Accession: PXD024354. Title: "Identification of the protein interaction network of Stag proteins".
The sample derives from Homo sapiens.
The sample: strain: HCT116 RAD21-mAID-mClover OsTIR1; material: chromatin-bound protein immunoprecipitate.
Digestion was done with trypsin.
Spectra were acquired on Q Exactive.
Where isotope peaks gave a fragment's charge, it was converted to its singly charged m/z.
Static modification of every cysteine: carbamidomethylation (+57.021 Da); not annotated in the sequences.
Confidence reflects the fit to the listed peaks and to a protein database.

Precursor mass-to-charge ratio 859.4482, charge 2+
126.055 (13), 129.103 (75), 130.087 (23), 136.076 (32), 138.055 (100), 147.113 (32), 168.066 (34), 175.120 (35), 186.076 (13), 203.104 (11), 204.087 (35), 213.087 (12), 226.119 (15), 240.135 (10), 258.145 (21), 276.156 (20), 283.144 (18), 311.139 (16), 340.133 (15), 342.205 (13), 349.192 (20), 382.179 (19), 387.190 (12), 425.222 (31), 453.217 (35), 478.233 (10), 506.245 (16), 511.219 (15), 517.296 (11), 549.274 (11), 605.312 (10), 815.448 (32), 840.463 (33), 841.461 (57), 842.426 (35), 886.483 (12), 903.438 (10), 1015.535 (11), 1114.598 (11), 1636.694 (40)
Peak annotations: 129.103: y1-H2O; 130.087: y1-NH3; 147.113: y1; 203.104: b2; 258.145: y2-H2O; 276.156: y2; 387.190: y3-H2O; 506.245: y4; 605.312: y5; 815.448: y7; 886.483: y8; 903.438: b9; 1015.535: y9; 1114.598: y10
Top hit: TTGDKTVEAPLVTEEK
Chance of being right: 99%
PTMs: none | Bonds covered: 9 of 15 | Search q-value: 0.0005 | Organism: Homo sapiens | Order not shown by the fragments: G3-T6, P10-L11, T13-E14